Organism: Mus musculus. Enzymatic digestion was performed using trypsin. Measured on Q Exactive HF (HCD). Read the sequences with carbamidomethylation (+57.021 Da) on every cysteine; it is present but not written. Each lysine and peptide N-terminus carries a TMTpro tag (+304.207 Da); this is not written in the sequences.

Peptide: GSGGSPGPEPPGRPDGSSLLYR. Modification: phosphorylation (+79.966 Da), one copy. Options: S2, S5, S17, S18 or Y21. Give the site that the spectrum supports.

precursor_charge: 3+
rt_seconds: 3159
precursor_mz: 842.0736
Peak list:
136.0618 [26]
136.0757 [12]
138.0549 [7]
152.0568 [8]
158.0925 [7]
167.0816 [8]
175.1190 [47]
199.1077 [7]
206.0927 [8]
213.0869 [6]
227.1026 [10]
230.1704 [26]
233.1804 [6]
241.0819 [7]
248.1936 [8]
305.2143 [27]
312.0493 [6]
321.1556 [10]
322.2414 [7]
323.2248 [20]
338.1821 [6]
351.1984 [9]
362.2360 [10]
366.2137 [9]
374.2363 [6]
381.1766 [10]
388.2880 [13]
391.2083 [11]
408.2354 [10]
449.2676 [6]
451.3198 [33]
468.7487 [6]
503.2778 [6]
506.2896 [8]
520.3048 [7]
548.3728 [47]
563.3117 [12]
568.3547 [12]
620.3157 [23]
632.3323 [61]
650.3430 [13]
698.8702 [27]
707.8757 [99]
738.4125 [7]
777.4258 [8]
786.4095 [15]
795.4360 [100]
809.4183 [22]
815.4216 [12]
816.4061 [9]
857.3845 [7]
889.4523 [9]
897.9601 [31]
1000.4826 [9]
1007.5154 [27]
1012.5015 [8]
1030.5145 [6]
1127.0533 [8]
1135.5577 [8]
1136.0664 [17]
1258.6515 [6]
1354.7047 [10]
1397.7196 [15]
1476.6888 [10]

GSGGS(ph)PGPEPPGRPDGSSLLYR, with S5 as the site. b2 at 449.2676, b3 at 506.2896 and b4 at 563.3117 will fit S5 but will not fit S2. y13 2+ at 707.8757, y7 at 795.4360 and y17 2+ at 897.9601 can be explained by S5 but not by S17. S5 accounts for y13 2+ at 707.8757, y7 at 795.4360 and y17 2+ at 897.9601, which S18 cannot do.

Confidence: 99%
Peak annotations: 175.1190 y1, 338.1821 y2, 738.4125 y6, 795.4360 y7, 1007.5154 y9, 707.8757 y13 2+, 897.9601 y17 2+, 362.2360 b1, 449.2676 b2, 506.2896 b3, 563.3117 b4, 158.0925 y1-NH3, 321.1556 y2-NH3, 777.4258 y7-H2O, 650.3430 y12-H2O 2+, 1397.7196 y13-NH3, 698.8702 y13-H2O 2+, 889.4523 y17-NH3 2+, 632.3323 b5-H3PO4, 786.4095 b7-H3PO4, 1012.5015 b9-H3PO4, 816.4061 b15-H3PO4 2+, 809.4183 precursor-H3PO4 3+, 199.1077 PE-CO internal, 213.0869 PD internal, 227.1026 PE internal, 381.1766 PGPE internal, 408.2354 PPGR internal, 620.3157 PPGRPD internal, 136.0757 immonium Y, 305.2143 whole tag